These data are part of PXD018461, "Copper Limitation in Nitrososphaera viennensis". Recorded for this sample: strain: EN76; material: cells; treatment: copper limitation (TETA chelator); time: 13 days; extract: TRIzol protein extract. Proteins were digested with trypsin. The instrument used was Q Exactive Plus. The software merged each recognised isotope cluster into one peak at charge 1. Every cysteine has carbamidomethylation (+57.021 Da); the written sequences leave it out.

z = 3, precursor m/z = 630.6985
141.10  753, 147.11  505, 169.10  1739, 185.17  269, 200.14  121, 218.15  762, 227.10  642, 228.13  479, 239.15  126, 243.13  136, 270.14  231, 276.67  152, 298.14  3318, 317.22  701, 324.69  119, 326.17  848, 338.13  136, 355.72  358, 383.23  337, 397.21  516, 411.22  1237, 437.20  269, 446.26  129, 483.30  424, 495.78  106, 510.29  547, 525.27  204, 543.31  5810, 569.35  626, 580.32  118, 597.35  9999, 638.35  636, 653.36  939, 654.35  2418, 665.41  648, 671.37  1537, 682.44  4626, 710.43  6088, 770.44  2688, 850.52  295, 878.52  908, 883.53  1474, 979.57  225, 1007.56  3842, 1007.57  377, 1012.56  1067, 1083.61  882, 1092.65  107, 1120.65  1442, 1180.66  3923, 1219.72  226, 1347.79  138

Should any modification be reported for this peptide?
Nope.

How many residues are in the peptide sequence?
Peptide length = 17 residues.

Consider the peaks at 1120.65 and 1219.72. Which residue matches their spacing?
Taking the difference yields 99.07, in agreement with valine (V), residue mass 99.07.

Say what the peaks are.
[(147.11, "y1 +K"), (218.15, "y2 +A"), (317.22, "y3 +V"), (446.26, "y4 +E"), (543.31, "y5 +P"), (671.37, "y6 +Q"), (770.44, "y7 +V"), (883.53, "y8 +L"), (1012.56, "y9 +E"), (1083.61, "y10 +A"), (1180.66, "y11 +P"), (483.30, "b4"), (597.35, "b5 +N"), (710.43, "b6 +I"), (355.72, "b6^2+"), (878.52, "b8 +PA"), (1007.56, "b9 +E"), (1120.65, "b10 +L"), (1219.72, "b11 +V"), (200.14, "y2-H2O"), (653.36, "y6-H2O"), (654.35, "y6-NH3"), (239.15, "b2-NH3"), (580.32, "b5-NH3"), (495.78, "b9-NH3^2+"), (569.35, "a5"), (682.44, "a6"), (850.52, "a8"), (979.57, "a9"), (1092.65, "a10"), (141.10, "internal PA-CO"), (169.10, "internal PA"), (227.10, "internal PE"), (228.13, "internal IN"), (243.13, "internal EL"), (298.14, "internal PAE"), (326.17, "internal PEV"), (397.21, "internal PEVA"), (411.22, "internal IPAE"), (510.29, "internal PAELV"), (638.35, "internal PAELVQ")]

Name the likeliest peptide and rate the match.
  VRINNIPAELVQPEVAK: very strong, 99%

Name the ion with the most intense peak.
The peak at m/z 597.35 is assigned to b5, which represents the first 5 residues (VRINN), charge 1+.

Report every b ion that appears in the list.
b4, b5, b6, b8, b9, b10 and b11.

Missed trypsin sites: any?
Yes; the enzyme missed 1, after R2.